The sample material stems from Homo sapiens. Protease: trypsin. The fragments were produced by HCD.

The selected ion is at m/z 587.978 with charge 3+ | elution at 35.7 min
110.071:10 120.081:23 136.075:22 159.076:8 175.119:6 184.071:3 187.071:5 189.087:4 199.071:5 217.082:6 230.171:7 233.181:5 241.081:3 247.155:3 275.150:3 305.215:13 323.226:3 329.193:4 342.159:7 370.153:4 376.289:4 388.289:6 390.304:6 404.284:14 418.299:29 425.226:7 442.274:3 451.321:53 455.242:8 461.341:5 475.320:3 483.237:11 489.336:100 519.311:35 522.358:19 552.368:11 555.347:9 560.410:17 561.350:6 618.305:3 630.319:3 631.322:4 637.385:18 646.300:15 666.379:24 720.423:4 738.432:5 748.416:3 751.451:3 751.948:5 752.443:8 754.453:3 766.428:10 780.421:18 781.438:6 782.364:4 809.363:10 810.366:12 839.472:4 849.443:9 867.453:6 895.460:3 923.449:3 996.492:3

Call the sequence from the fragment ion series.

For precursor m/z 587.978 and charge 3+: neutral mass 1760.912 Da.

Reading from the C-terminal end, the y series starts at water plus a proton (19.018):
y1 451.321: +432.303 = K(+304.21)
y2 522.358: +71.037 = A
y3 637.385: +115.027 = D
y4 766.428: +129.043 = E
From: last y ion; to: whole peptide (MH+); difference: 995.49 = an unread stretch

b ions: N-terminus first, starting mass one proton (1.007):
b1 404.284: +403.277 = V with the terminal +304.21
b2 519.311: +115.027 = D
b3 666.379: +147.068 = F
b4 780.421: +114.042 = N
b5 867.453: +87.032 = S
b6 996.492: +129.039 = E

For the matched peptide, (tmtpro)-VDFNSEEDAK(tmtpro), the calculated mass is 1760.908 Da.

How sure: 99%
Fragment annotation: {"451.321": "y1", "522.358": "y2", "637.385": "y3", "766.428": "y4", "404.284": "b1", "519.311": "b2", "666.379": "b3", "780.421": "b4", "867.453": "b5", "996.492": "b6", "748.416": "y4-H2O", "483.237": "y6-NH3++", "849.443": "b5-H2O", "376.289": "a1", "120.081": "Imm-F", "305.215": "intact tag"}